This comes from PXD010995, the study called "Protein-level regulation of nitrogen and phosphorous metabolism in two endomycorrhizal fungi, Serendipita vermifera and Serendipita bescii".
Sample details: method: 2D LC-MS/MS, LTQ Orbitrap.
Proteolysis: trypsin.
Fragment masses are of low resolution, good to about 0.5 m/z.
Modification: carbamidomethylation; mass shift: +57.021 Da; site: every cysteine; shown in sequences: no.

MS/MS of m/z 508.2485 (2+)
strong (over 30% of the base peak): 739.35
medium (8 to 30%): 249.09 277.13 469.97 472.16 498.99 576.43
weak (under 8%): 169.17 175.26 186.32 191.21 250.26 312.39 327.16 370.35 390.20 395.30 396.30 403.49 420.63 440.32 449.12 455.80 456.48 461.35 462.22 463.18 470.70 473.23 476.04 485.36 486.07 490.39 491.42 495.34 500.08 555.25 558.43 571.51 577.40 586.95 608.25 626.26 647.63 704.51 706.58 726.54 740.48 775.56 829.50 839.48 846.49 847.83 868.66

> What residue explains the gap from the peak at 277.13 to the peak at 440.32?
Observed 163.19, residue mass 163.06, matched to tyrosine (Y).

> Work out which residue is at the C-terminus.
Arginine, i.e. R.

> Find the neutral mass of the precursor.
1014.482 Da, from (m/z − 1.00728) × 2.

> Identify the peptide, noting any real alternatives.
YLYDASGAR
Certainty: 99%

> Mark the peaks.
{"y1": 175.26, "y4": 390.20, "y5": 461.35, "y6": 576.43, "y7": 739.35, "b2": 277.13, "b3": 440.32, "a2": 249.09, "prec-H2O++": 498.99, "y6 13C": 577.40, "y7 13C": 740.48}